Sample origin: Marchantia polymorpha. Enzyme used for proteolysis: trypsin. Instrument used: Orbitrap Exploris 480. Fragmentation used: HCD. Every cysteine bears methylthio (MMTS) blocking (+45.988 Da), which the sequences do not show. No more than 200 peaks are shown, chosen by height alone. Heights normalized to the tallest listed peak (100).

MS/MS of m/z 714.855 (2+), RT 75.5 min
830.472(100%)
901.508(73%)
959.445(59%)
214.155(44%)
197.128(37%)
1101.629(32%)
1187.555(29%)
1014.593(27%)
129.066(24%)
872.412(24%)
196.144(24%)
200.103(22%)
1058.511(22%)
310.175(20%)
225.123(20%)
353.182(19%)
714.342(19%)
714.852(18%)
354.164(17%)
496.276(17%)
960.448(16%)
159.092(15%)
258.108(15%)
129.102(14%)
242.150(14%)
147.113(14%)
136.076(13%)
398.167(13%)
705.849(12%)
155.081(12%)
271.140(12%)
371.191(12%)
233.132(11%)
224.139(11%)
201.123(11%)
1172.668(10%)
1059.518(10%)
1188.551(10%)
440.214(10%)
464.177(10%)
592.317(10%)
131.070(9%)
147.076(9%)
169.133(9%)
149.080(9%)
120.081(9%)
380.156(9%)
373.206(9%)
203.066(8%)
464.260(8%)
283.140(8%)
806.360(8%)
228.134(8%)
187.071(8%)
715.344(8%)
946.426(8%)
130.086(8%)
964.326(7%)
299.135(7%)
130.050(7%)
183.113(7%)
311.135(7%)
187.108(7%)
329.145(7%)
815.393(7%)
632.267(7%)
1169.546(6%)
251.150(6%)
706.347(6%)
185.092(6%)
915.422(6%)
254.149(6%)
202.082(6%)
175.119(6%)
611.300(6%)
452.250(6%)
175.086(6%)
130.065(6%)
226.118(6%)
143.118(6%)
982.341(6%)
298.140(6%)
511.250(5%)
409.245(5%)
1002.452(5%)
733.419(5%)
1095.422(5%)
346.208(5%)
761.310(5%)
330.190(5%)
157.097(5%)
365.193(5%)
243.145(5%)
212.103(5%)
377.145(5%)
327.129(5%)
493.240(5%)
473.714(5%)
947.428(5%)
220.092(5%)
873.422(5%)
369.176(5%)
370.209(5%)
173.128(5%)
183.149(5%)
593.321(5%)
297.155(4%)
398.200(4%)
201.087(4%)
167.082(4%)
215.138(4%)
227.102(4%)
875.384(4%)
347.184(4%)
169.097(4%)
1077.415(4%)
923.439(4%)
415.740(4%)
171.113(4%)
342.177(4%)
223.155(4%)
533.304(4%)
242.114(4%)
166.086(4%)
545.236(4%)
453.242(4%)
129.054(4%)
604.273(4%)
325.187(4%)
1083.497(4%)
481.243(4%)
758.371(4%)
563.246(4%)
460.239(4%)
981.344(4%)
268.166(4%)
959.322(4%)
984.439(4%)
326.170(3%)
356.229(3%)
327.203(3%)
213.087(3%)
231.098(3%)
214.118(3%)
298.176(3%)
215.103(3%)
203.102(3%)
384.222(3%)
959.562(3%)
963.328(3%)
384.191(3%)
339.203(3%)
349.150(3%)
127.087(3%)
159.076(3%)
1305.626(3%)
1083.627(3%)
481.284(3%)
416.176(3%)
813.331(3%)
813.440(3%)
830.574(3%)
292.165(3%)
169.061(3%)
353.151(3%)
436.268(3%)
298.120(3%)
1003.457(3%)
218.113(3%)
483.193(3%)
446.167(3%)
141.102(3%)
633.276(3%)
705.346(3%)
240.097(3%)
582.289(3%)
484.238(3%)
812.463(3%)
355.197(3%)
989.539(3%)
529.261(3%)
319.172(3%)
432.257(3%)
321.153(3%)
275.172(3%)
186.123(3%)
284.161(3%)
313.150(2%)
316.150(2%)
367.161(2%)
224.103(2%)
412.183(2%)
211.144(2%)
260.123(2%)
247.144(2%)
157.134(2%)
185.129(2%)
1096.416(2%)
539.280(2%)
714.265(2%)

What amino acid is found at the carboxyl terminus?
Lysine, K.

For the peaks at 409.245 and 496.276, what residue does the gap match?
The match is serine (S): gap 87.031, residue mass 87.032.

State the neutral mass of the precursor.
That works out to 1427.695 Da: (m/z − 1.00728) × 2.

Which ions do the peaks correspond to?
y(1) +K 147.113, y(2) +Y 310.175, y(3) +V 409.245, y(4) +S 496.276, y(5) +D 611.300, y(6) +F 758.371, y(7) +G 815.393, y(8) +G 872.412, y(9) +S 959.445, y(10) +V 1058.511, y(11) +E 1187.555, b(2) +QI 242.150, b(3) +E 371.191, y(1)-H2O 129.102, y(1)-NH3 130.086, y(2)-H2O 292.165, y(11)-H2O 1169.546, b(2)-H2O 224.139, b(2)-NH3 225.123, b(3)-H2O 353.182, b(3)-NH3 354.164, b(4)-H2O 452.250, b(5)-H2O 539.280, b(9)-H2O 915.422, b(10)-H2O 1002.452, a(2) 214.155, p-H2O++ 705.849, p++ 714.852, int(SGG) 202.082, int(EVS-H2O) 298.140, int(EVS) 316.150, int(SGGF) 349.150, int(GGFD) 377.145, imm. F 120.081, imm. Y 136.076, p-H2O++ M+1 706.347, y(8) M+1 873.422, y(9) M+1 960.448, b(10)-H2O M+1 1003.457, y(10) M+1 1059.518, y(11) M+1 1188.551

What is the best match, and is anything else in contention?
QIEVSGGFDSVYK, secure, 99%